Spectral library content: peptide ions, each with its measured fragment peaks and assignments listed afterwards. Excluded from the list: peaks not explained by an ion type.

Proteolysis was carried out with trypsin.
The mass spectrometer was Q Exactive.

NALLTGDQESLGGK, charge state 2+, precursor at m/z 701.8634
```
    '129.103','13' y1-H2O
    '130.087','6' y1-NH3
    '147.113','14' y1
    '158.093','32' a2
    '186.088','38' b2
    '199.181','8' LL-CO internal
    '204.135','5' y2
    '215.139','2' LT internal
    '227.176','5' LL internal
    '258.109','4' QE internal
    '261.158','29' y3
    '271.177','10' a3
    '274.104','3' TGD internal
    '281.161','8' b3-H2O
    '282.145','10' b3-NH3
    '299.172','78' b3
    '374.239','10' y4
    '412.257','3' b4
    '461.272','24' y5
    '590.314','11' y6
    '718.367','14' y7
    '833.398','12' y8
    '890.423','59' y9
    '973.458','6' y10-H2O
    '991.470','100' y10
    '1086.542','11' y11-H2O
    '1104.554','63' y11
    '1217.644','11' y12
```
Reliability: very high

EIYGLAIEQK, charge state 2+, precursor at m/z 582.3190
```
    '84.045','13' E-H2O immonium
    '84.081','13' K-NH3 immonium
    '86.097','77' L/I immonium
    '101.072','9' Q immonium
    '102.055','11' a1
    '129.102','17' y1-H2O
    '130.086','7' y1-NH3
    '136.076','80' Y immonium
    '147.113','14' y1
    '157.134','6' LA-CO internal
    '185.129','10' LA internal
    '215.139','100' a2
    '221.092','9' YG internal
    '225.124','6' b2-H2O
    '242.150','11' GLA internal
    '243.134','17' b2
    '257.161','10' y2-H2O
    '258.110','5' EQ internal
    '258.145','18' y2-NH3
    '275.172','16' y2
    '314.170','4' AIE internal
    '334.176','11' IYG internal
    '371.193','6' IEQ internal
    '386.203','29' y3-H2O
    '388.187','18' b3-H2O
    '404.214','19' y3
    '445.209','20' b4-H2O
    '517.298','23' y4
    '588.336','42' y5
    '701.420','13' y6
    '758.441','49' y7
    '921.504','35' y8
```
Reliability: very high